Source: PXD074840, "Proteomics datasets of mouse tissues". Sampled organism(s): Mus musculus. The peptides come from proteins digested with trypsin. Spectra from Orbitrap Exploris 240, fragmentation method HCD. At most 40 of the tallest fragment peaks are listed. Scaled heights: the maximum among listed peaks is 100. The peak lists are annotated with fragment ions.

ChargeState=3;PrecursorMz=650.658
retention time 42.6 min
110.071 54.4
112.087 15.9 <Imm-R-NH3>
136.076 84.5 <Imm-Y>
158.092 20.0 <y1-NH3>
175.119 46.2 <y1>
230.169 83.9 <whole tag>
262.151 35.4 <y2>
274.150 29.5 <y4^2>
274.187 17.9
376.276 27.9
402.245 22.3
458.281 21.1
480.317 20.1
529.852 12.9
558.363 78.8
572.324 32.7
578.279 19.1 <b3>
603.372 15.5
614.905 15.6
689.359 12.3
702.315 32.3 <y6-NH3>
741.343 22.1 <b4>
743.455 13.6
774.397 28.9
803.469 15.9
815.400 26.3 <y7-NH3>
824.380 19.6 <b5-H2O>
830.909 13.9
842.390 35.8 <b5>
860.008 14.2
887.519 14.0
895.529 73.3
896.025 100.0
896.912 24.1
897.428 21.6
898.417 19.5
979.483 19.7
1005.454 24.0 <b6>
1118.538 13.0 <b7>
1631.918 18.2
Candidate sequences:
  (+229.16)-SC(+57.02)TYTYLLGDRESR (almost certain, 99%)
Modifications: a TMT 6/10/11-plex tag on the N-terminus and carbamidomethylation on C2
Intensity explained: 42%
Backbone bonds with an ion: 8 of 13
Source protein: Persulfide dioxygenase ETHE1, mitochondrial (Ethe1, Q9DCM0)
Protein positions: 33-46
Species: Mus musculus
Measured neutral mass: 1948.952 Da
Residues the ladder does not order: S1-T3, L8-D10, R11-E12